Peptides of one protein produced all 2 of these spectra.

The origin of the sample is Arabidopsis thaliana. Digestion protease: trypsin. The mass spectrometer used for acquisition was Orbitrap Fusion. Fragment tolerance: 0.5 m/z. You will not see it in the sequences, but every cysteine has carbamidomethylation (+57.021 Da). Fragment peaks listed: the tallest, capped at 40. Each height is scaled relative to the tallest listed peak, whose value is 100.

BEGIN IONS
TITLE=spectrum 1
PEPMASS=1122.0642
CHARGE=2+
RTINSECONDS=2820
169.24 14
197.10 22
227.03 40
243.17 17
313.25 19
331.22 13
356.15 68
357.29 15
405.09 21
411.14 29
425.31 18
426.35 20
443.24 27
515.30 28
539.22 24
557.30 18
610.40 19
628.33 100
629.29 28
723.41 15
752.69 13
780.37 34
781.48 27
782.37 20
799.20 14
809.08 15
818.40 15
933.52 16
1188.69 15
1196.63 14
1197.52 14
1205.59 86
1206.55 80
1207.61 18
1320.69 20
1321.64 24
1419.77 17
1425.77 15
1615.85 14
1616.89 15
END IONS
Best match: [Acetyl]-ALESNAPVVDPNTIGNSFVEK (0.99)
Annotated peaks:
227.03: b2
356.15: b3
357.29: b3 13C
425.31: b4-H2O
443.24: b4
539.22: b5-H2O
557.30: b5
610.40: b6-H2O
628.33: b6
629.29: b6 13C
723.41: y6
780.37: y7
1188.69: y11-NH3
1205.59: y11
1206.55: y11 13C
1320.69: y12
1419.77: y13
1615.85: y15
1616.89: y15 13C

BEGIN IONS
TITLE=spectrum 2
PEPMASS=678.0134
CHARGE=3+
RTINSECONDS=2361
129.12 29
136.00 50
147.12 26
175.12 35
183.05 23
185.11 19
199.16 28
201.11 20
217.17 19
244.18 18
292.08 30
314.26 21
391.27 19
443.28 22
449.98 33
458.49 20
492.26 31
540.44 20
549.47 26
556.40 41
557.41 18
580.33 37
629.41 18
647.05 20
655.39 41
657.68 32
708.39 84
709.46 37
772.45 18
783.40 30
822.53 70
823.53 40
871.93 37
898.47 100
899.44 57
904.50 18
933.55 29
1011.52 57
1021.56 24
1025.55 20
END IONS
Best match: SFAHIVQDLAQNGATFNAK (0.99)
Annotated peaks:
129.12: y1-H2O
147.12: y1
201.11: y2-NH3
217.17: b2-H2O
314.26: y3-H2O
443.28: b4
449.98: b8^2
556.40: b5
557.41: b5 13C
580.33: y5
655.39: b6
708.39: y7
709.46: y7 13C
783.40: b7
822.53: y8
823.53: y8 13C
898.47: b8
1011.52: b9
1021.56: y10

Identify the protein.
At1g13730 (At1g13730, Q9LMX6).

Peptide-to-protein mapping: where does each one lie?
ALESNAPVVDPNTIGNSFVEK (2-22), SFAHIVQDLAQNGATFNAK (217-235).

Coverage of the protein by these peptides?
The sequence coverage is 40 of 428 residues, equal to 9%.